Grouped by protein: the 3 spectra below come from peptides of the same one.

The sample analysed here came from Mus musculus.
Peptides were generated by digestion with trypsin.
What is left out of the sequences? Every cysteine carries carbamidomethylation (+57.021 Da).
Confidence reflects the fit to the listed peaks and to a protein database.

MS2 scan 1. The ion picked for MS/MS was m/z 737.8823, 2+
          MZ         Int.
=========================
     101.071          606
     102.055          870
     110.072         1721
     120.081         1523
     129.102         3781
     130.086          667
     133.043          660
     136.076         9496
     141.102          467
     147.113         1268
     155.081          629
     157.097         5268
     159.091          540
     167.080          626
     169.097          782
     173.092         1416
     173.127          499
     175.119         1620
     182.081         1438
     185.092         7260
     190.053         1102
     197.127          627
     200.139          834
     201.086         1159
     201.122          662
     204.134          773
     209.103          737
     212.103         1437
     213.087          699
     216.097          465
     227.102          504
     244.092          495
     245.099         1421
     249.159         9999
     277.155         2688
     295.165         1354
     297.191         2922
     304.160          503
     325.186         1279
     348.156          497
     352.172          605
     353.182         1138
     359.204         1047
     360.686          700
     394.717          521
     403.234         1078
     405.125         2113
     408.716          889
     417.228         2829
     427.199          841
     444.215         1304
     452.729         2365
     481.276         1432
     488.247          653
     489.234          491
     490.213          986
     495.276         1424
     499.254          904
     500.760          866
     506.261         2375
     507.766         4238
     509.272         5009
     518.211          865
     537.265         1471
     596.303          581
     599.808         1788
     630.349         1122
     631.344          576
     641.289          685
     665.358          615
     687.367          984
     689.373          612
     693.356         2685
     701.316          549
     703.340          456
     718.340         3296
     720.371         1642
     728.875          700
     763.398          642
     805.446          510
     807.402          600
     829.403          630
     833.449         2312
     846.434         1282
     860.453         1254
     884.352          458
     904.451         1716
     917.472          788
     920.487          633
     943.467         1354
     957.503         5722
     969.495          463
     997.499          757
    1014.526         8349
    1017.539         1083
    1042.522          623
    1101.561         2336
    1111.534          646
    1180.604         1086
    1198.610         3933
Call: YLPSPAKPDPNLY - 0.99
Annotation: 136.076: imm. Y, 182.081: y1, 249.159: a2, 277.155: b2, 295.165: y2, 297.191: int. PAK, 325.186: int. PNL, 353.182: int. PSPA, 481.276: int. PSPAK, 488.247: y4-H2O, 489.234: y4-NH3, 499.254: y9-NH3^2, 506.261: y4, 507.766: y9^2, 509.272: int. PAKPD, 537.265: int. PDPNL, 599.808: y11^2, 701.316: y6-NH3, 718.340: y6, 728.875: parent-H2O^2, 829.403: y7-NH3, 846.434: y7, 917.472: y8, 969.495: b9, 997.499: y9-NH3, 1014.526: y9, 1101.561: y10, 1180.604: b11, 1198.610: y11

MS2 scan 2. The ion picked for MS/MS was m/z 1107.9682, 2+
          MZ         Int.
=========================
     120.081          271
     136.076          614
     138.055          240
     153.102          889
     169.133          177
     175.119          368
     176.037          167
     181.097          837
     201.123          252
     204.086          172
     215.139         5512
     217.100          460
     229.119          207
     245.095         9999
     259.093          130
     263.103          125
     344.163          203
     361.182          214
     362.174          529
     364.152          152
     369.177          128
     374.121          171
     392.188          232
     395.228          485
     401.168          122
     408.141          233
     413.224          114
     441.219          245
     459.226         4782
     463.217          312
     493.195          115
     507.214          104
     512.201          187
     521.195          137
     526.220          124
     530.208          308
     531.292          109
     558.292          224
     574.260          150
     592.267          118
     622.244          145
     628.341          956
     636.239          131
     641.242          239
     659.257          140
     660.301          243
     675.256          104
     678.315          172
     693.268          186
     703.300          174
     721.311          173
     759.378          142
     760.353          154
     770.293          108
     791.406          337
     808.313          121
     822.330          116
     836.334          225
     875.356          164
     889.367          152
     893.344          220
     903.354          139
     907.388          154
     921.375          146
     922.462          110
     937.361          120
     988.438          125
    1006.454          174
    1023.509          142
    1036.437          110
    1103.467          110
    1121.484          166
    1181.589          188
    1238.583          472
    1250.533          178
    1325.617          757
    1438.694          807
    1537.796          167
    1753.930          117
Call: VTFDEEN[+0.9840]GLDEYDEVPM[+15.9949]PV - 0.98
Annotation: 120.081: imm. F, 136.076: imm. Y, 201.123: b2, 215.139: y2, 344.163: y3-H2O, 362.174: y3, 364.152: int. TFD, 374.121: int. DEE, 395.228: y4-CH4SO, 401.168: int. N[+0.9840]GLD, 408.141: int. DEY, 441.219: y4-H2O, 459.226: y4, 463.217: b4, 493.195: int. TFDE, 558.292: y5, 574.260: b5-H2O, 592.267: b5, 703.300: b6-H2O, 721.311: b6, 836.334: b7, 875.356: b8-H2O, 893.344: b8, 988.438: b9-H2O, 1006.454: b9, 1103.467: b10-H2O, 1121.484: b10

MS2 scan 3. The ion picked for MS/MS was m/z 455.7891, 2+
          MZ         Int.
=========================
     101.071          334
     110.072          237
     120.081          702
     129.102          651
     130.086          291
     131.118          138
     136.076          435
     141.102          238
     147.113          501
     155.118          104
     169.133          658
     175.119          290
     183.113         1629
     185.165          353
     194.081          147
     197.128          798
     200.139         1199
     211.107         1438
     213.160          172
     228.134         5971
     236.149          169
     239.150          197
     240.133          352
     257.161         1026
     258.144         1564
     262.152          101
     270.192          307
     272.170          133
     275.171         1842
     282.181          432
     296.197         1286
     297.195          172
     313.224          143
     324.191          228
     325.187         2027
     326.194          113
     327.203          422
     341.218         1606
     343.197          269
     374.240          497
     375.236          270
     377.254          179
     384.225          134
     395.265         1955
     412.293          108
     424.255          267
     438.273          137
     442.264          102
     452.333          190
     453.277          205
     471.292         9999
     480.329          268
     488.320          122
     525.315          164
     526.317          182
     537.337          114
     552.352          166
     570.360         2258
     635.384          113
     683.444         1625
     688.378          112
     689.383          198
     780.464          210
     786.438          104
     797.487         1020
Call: LNLVPVQK - 0.99
Annotation: 101.071: imm. Q, 129.102: y1-H2O, 130.086: y1-NH3, 147.113: y1, 169.133: int. VP-CO, 185.165: int. LV-CO, 197.128: int. VP, 200.139: a2, 211.107: b2-NH3, 213.160: int. LV, 228.134: b2, 236.149: y4^2, 257.161: y2-H2O, 258.144: y2-NH3, 275.171: y2, 296.197: int. VPV, 313.224: a3, 324.191: b3-NH3, 325.187: int. PVQ, 327.203: int. NLV, 341.218: b3, 374.240: y3, 424.255: int. NLVP, 471.292: y4, 537.337: b5, 570.360: y5, 683.444: y6, 780.464: y7-NH3, 797.487: y7

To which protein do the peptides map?
Band 3 anion transport protein (Slc4a1, P04919).

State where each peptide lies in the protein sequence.
LNLVPVQK (346-353), YLPSPAKPDPNLY (360-372), VTFDEENGLDEYDEVPMPV (911-929).

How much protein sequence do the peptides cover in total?
Covered: 40 of 929 residues = 4%.